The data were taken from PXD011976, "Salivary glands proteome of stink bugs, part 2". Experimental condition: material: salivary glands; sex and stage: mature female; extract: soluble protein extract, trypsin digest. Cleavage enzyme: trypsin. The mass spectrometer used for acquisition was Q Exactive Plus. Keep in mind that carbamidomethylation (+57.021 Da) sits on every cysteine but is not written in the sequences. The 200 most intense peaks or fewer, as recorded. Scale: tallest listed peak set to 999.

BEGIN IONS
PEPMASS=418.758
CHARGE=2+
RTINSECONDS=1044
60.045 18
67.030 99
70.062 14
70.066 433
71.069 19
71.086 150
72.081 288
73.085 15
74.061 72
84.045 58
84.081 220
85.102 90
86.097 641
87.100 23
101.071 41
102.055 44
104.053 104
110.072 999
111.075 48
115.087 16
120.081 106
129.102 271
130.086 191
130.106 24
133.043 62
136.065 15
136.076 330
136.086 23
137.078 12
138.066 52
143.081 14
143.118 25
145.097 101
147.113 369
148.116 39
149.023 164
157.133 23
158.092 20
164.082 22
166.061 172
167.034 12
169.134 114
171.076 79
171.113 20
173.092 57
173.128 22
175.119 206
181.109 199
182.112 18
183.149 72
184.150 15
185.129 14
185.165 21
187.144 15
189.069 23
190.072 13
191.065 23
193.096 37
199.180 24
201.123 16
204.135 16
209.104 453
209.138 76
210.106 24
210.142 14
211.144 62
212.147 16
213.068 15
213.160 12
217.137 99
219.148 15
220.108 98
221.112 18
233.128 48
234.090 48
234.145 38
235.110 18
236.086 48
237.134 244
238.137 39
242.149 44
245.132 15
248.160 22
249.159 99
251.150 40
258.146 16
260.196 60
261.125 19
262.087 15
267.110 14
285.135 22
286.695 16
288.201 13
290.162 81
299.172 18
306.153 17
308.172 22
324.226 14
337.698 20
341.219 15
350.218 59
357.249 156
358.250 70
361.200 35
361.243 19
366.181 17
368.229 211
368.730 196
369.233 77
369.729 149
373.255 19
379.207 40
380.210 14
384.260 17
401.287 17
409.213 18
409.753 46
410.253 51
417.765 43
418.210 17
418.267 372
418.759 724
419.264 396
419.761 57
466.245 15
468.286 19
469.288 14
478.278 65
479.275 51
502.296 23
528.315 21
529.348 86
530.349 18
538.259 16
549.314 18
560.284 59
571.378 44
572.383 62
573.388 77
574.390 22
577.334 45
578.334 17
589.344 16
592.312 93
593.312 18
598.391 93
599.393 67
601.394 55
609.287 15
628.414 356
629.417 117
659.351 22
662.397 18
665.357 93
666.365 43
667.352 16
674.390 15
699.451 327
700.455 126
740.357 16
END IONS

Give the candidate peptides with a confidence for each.
HAVQLLR [confident, 99%]

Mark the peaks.
y1 175.119
y2 288.201
y3 401.287
y4 529.348
y5 628.414
y6 699.451
b2 209.104
b3 308.172
b5 549.314
b6 662.397
y1-NH3 158.092
y3-NH3 384.260
b3-H2O 290.162
a2 181.109
p-H2O^2+ 409.753
p^2+ 418.759
int. AVQ 299.172
int. VQL 341.219
imm V 72.081
imm Q-NH3 84.045
imm L/I 86.097
imm Q 101.071
imm H 110.072
imm V M+1 73.085
imm L/I M+1 87.100
imm H M+1 111.075
a2 M+1 182.112
b2 M+1 210.106
p^2+ M+1 419.264
y4 M+1 530.349
y5 M+1 629.417
y6 M+1 700.455